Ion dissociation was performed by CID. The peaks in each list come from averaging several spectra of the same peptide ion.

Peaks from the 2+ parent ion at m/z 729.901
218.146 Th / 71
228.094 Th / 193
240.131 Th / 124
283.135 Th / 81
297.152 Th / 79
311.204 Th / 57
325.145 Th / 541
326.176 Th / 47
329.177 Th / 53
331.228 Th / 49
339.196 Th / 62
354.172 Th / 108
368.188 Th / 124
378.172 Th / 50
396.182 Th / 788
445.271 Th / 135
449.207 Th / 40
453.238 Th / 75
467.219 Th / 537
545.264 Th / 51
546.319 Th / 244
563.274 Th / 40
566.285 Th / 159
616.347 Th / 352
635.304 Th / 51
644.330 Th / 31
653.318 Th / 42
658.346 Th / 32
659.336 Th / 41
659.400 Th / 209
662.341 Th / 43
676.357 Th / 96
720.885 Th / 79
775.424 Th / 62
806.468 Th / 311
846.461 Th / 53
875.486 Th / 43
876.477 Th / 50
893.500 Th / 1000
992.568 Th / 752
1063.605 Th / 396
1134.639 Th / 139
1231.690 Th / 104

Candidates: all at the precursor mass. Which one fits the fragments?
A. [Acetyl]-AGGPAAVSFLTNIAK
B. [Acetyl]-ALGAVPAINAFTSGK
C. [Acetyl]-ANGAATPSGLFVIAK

Candidate A: [Acetyl]-AGGPAAVSFLTNIAK. b and y ions matched in the spectrum: 18 for A, 0 for B and 5 for C.

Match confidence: 99%
Fragment matches:
218.146 y(2)
331.228 y(3)
445.271 y(4)
546.319 y(5)
659.400 y(6)
806.468 y(7)
893.500 y(8)
992.568 y(9)
1063.605 y(10)
1134.639 y(11)
1231.690 y(12)
616.347 y(12)++
228.094 b(3)
325.145 b(4)
396.182 b(5)
467.219 b(6)
566.285 b(7)
653.318 b(8)
875.486 y(8)-H2O
876.477 y(8)-NH3
378.172 b(5)-H2O
449.207 b(6)-H2O
635.304 b(8)-H2O
297.152 a(4)
368.188 a(5)
720.885 parent-H2O++
240.131 internal PAA
283.135 internal GGPA
329.177 internal LTN
339.196 internal PAAV